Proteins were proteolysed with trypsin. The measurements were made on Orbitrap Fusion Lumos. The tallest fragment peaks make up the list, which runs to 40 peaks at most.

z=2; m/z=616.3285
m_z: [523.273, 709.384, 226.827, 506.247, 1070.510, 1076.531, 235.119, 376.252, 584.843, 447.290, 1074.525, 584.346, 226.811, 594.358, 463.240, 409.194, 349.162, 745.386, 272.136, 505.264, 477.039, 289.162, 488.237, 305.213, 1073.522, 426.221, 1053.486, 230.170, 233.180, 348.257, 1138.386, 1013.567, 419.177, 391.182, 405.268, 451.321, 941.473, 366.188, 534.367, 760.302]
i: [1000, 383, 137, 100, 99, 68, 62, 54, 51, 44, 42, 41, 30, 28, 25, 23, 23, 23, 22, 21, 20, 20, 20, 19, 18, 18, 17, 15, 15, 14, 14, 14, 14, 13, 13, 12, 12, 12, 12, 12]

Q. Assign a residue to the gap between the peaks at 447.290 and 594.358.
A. The difference is 147.068, which corresponds to phenylalanine (F), residue mass 147.068.

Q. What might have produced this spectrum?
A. (+304.21)-AAFDPHNR
Assignment confidence: 0.99

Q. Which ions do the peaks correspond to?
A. y4 523.273; b4 709.384; y4-NH3 506.247; internal PH 235.119; b1 376.252; b2 447.290; b3 594.358; y3-NH3 409.194; internal PHN 349.162; y2-NH3 272.136; y4-H2O 505.264; y2 289.162; intact tag 305.213; y3 426.221; a1 348.257

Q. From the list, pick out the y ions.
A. y2, y3 and y4.

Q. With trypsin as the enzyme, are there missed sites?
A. There are none.

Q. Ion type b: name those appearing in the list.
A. b1, b2, b3 and b4.